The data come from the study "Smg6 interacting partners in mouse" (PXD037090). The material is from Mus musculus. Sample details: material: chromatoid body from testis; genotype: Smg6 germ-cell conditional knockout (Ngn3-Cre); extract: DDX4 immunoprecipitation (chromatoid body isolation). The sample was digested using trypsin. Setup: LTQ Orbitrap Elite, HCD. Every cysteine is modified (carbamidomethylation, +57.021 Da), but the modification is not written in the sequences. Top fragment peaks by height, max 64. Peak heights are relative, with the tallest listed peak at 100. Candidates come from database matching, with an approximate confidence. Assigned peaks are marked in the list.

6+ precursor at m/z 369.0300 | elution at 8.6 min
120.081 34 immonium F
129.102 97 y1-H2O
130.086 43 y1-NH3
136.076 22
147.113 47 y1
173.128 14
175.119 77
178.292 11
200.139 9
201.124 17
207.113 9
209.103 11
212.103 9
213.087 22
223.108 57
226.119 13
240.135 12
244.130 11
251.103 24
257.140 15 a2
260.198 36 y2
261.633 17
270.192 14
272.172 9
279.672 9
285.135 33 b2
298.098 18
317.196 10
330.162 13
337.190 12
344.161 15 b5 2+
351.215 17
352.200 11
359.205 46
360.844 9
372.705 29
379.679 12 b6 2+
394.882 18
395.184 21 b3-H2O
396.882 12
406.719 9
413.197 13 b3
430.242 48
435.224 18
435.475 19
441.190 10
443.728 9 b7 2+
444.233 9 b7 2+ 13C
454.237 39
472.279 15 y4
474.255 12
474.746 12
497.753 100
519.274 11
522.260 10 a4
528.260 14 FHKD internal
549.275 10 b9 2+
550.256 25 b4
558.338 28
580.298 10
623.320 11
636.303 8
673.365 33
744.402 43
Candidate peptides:
1. HFQHHAKPNIFHKDPDIK (prob. 99%)
Monoisotopic mass: 2208.1341 Da | Mass error: +1.0 ppm | Cleavages seen: 10 of 17 | Source protein: Acyl-CoA 6-desaturase (Fads2, Q9Z0R9) | Species: Mus musculus | Neutral mass: 2208.136 Da | Order not shown by the fragments: H1-F2, P8-N9, I10-D14, P15-D16